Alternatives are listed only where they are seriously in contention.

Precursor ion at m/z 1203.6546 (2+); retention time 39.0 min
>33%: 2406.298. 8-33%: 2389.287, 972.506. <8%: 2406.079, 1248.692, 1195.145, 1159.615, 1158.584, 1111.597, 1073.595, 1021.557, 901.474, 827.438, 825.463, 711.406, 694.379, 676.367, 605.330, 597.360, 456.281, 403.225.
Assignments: y3 +VER at 403.225; y5 +TT at 605.330; y6 +A at 676.367; y8 +PQ at 901.474; y9 +A at 972.506; y21++ at 1111.597; b6 at 597.360; b7 +N at 711.406; b8 +N at 825.463; b10 +PV at 1021.557; b12 +QV at 1248.692; b7-NH3 at 694.379; parent-NH3++ at 1195.145; parent at 2406.298
Shortlist: {"LAGELLNNPVQVSVAPQATTVER": "confident"}
Modifications: none | Calculated monoisotopic mass: 2405.2914 Da | Mass error: +1.3 ppm | Matched intensity: 86% | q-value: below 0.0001 | Protein match: DEAD-box ATP-dependent RNA helicase RhpA (CCNA_00878, A0A0H3C5T6) | Protein positions: 197-219 | Observed mass: 2405.295 Da

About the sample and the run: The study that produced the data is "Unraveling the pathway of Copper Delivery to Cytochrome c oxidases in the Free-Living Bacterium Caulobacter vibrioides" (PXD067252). Species sampled: Caulobacter vibrioides NA1000. Experimental condition: strain: NA1000; material: whole cells. Enzyme used for proteolysis: trypsin. The data come from timsTOF Pro.